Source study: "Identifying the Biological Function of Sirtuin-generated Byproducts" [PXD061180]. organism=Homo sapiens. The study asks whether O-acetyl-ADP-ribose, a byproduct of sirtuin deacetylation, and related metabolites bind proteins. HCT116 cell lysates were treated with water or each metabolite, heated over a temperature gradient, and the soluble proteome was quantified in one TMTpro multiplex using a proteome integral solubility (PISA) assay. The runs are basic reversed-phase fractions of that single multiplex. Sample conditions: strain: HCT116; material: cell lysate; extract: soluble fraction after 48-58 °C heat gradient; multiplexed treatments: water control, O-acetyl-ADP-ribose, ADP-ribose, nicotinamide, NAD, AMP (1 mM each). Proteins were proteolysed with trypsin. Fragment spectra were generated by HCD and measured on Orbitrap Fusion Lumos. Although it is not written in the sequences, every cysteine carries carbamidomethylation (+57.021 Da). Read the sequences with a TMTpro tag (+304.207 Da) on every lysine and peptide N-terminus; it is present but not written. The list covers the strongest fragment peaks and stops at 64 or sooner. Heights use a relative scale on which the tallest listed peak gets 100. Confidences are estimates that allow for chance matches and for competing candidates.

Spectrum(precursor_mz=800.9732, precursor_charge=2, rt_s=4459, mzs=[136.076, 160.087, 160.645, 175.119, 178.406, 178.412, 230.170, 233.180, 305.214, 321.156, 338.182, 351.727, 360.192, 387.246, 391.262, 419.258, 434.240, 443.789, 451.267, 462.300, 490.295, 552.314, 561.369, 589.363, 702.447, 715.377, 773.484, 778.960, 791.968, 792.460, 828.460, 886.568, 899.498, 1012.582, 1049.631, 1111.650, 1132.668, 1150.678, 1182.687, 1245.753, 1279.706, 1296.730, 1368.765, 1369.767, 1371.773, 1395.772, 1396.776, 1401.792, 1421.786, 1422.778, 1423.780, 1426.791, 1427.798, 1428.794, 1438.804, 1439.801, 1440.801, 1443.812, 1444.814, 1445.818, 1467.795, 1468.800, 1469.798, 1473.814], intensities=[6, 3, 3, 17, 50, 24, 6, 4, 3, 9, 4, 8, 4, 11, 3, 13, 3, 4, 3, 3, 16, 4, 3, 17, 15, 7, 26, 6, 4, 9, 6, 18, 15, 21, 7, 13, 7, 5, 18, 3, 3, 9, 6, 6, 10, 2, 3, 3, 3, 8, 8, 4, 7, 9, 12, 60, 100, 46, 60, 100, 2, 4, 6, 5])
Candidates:
  NAVLAIYTIYR (confidence 0.99)
Formula: C69[13C]7H122N16[15N]2O19; Mass error: +0.6 ppm; Intensity explained: 31%; Organism: Homo sapiens; Residues whose order the peaks leave open: none
Fragment annotation: {"136.076": "imm(Y)", "175.119": "y1", "305.214": "cleaved tag", "321.156": "y2-17", "338.182": "y2", "391.262": "a1", "419.258": "b1", "434.240": "y3-17", "451.267": "y3", "462.300": "a2", "490.295": "b2", "552.314": "y4", "561.369": "a3", "589.363": "b3", "702.447": "b4", "715.377": "y5", "773.484": "b5", "791.968": "precursor-18^2+", "792.460": "precursor-17^2+", "828.460": "y6", "886.568": "b6", "899.498": "y7", "1012.582": "y8", "1049.631": "b7", "1111.650": "y9", "1132.668": "b8-18", "1150.678": "b8", "1182.687": "y10", "1245.753": "b9-18"}